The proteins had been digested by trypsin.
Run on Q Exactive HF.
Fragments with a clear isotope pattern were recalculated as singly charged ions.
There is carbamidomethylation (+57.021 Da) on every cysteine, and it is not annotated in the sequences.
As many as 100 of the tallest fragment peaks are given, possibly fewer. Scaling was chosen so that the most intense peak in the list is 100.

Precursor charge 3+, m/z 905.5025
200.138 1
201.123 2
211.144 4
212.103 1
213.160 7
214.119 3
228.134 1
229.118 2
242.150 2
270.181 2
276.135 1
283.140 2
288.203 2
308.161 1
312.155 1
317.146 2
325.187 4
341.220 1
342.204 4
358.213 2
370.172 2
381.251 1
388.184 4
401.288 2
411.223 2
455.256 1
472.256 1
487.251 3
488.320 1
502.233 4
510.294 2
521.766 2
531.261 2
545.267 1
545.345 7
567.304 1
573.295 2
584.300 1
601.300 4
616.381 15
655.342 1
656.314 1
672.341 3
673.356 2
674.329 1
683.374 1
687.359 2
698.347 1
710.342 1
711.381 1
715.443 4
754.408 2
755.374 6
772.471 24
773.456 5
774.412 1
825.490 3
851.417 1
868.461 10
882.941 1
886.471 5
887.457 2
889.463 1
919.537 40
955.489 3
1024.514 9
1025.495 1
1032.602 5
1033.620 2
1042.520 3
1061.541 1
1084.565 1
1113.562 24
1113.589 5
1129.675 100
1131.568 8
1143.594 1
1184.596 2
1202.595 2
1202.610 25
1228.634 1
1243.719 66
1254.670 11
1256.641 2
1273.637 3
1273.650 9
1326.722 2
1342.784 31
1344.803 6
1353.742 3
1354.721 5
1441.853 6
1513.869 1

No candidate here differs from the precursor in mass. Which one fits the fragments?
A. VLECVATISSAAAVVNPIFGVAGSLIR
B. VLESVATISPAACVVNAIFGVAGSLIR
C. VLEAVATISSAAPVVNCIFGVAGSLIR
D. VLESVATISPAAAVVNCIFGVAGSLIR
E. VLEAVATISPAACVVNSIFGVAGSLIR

Which one? A, VLECVATISSAAAVVNPIFGVAGSLIR. b and y ion matches: 21 for A, 11 for B, 11 for C, 11 for D and 11 for E.

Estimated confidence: 0.99
Peak identities: y11 = 1129.675 | y12 = 1243.719 | y9 = 919.537 | y13 = 1342.784 | b12 = 1202.610 | b11-H2O = 1113.562 | y8 = 772.471 | y6 = 616.381 | b8-H2O = 868.461 | b13 = 1273.650 | b11 = 1131.568 | b2 = 213.160 | y5 = 545.345 | y14 = 1441.853 | b7-H2O = 755.374 | b8 = 886.471 | PI internal = 211.144 | b3 = 342.204 | NPI internal = 325.187 | b4 = 502.233 | b5 = 601.300 | y7 = 715.443 | b9-H2O = 955.489 | b6 = 672.341 | VN internal = 214.119 | b10-H2O = 1042.520 | IS internal = 201.123 | b12-H2O = 1184.596 | PIF internal = 358.213 | y3 = 401.288 | y2 = 288.203 | AVV internal = 270.181 | AAV internal = 242.150 | SSAA internal = 317.146 | y4 = 488.320 | NP internal = 212.103 | AAVV internal = 341.220 | GVA internal = 228.134 | NPIF internal = 472.256